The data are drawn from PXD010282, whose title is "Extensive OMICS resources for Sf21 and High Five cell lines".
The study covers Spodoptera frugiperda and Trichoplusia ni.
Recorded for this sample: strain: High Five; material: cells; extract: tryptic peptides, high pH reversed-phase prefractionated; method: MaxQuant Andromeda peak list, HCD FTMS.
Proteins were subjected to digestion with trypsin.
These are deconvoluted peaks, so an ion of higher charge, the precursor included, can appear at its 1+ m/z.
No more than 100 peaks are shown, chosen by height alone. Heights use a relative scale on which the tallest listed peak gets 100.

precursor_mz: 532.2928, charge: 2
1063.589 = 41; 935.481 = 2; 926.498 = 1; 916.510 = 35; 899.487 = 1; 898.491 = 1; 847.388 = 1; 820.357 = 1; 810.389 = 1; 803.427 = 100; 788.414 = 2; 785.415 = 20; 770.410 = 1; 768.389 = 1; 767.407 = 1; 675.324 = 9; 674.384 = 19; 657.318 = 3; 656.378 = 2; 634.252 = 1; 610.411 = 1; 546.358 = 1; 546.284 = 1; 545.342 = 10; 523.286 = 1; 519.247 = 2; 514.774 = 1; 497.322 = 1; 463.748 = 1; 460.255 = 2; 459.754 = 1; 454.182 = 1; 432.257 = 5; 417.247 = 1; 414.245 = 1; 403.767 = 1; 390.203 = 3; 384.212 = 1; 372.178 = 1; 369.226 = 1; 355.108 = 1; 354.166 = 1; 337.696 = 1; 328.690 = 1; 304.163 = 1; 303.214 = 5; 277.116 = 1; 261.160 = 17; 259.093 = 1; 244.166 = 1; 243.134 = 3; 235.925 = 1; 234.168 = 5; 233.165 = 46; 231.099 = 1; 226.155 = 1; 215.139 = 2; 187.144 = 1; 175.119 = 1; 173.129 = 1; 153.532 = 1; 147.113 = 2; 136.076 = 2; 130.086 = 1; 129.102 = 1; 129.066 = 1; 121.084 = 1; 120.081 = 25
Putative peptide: FLEELERK
How sure: 0.99
Modifications: none | Matched intensity: 80% | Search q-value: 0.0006 | Precursor neutral mass: 1062.571 Da
Annotated peaks: 120.081 Imm-F | 121.084 Imm-F iso1 | 129.102 y1-H2O | 130.086 y1-NH3 | 147.113 y1 | 215.139 internal LE-CO | 231.099 internal EE-CO | 233.165 a2 | 234.168 a2 iso1 | 243.134 internal LE | 259.093 internal EE | 261.160 b2 | 303.214 y2 | 328.690 y5-H2O^2 | 337.696 y5^2 | 354.166 internal LEE-H2O | 372.178 internal LEE | 390.203 b3 | 414.245 y3-H2O | 432.257 y3 | 519.247 b4 | 523.286 parent-H2O^2 | 545.342 y4 | 656.378 y5-H2O | 674.384 y5 | 785.415 y6-H2O | 803.427 y6 | 899.487 y7-NH3 | 916.510 y7